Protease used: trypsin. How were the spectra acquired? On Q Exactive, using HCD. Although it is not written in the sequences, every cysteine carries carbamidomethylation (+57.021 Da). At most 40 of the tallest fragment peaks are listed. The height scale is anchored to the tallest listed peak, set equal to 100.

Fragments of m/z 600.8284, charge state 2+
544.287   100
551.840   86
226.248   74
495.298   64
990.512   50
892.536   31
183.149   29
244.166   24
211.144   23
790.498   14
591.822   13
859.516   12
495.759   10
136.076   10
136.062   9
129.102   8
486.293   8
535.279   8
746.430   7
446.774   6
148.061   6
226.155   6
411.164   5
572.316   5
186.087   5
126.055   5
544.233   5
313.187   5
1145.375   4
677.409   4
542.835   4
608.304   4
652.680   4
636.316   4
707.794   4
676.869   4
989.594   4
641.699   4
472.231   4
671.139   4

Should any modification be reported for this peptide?
Yes, record phosphorylation on S8.

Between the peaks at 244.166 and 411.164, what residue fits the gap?
That is a gap of 166.998, so it matches serine (S) with phosphorylation (residue mass 166.998).

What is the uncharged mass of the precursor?
In daltons, 1199.642, from (m/z − 1.00728) × 2.

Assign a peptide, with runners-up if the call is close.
{"IPPTRPKS(ph)PK": "very high, 99%"}

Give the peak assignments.
544.287 (y9++); 551.840 (parent-H3PO4++); 495.298 (y9-H3PO4++); 990.512 (y8); 892.536 (y8-H3PO4); 183.149 (a2); 244.166 (y2); 211.144 (b2); 790.498 (b7); 591.822 (parent-H2O++); 859.516 (b8-H3PO4); 495.759 (y8++); 129.102 (y1-H2O); 535.279 (y9-H2O++); 446.774 (y8-H3PO4++); 226.155 (y2-H2O); 411.164 (y3); 313.187 (y3-H3PO4); 677.409 (int PPTRPK); 636.316 (y5); 989.594 (y9-H3PO4)

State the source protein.
Protein WVD2-like 5 (WDL5, Q94C48), residues 282 to 291; it is shared, with other genes numbering 2.

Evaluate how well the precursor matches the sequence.
The computed m/z is 600.8287; the error is therefore -0.4 ppm.